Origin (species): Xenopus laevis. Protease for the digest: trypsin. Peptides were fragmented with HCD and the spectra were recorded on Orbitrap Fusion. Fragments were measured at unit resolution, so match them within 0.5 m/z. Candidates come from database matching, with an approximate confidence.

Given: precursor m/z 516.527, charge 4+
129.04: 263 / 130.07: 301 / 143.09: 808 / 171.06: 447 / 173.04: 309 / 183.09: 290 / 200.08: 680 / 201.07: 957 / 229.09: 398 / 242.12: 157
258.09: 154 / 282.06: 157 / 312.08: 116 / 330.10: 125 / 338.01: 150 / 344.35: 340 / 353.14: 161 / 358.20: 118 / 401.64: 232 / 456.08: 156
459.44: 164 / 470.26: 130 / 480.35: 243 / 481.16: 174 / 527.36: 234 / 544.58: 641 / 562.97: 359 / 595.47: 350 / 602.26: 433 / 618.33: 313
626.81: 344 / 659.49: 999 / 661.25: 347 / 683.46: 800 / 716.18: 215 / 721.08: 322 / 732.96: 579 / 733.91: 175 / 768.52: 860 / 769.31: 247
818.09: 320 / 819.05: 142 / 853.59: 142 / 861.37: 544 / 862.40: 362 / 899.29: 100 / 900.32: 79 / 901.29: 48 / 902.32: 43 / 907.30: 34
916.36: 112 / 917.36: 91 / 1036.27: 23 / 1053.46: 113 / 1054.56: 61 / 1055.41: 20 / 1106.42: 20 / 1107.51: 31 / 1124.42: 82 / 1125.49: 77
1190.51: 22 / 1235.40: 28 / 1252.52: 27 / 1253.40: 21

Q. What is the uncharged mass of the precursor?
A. Applying (m/z − 1.00728) × 4 yields 2062.079 Da.

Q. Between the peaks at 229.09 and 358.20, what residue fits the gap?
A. Observed 129.11, residue mass 129.04, matched to glutamate (E).

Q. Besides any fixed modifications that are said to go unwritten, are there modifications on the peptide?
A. No modifications to list.

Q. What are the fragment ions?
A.
916.36	y8
1053.46	y9 +H
527.36	y9^2
1124.42	y10 +A
562.97	y10^2
1252.52	y11 +Q
626.81	y11^2
683.46	y12^2 +L
456.08	y12^3
732.96	y13^2 +V
768.52	y14^2 +A
818.09	y15^2 +V
853.59	y16^2 +A
229.09	b2 +VE
358.20	b3 +E
470.26	b9^2
129.04	y1-H2O
258.09	y2-NH3
1106.42	y10-H2O
1107.51	y10-NH3
201.07	a2
330.10	a3
1054.56	y9 M+1
1253.40	y11 M+1

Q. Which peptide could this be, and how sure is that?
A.
1) VEEAVAVLQAHQAKENAQK (prob. 99%)

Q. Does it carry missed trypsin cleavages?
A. Count: 1. Location: after K14.

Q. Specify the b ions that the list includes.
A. b2, b3 and b9.

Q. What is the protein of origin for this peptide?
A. Embryonic polyadenylate-binding protein A (epabp-a, Q98SP8), residues 604 to 622; it is shared, with other genes numbering 2.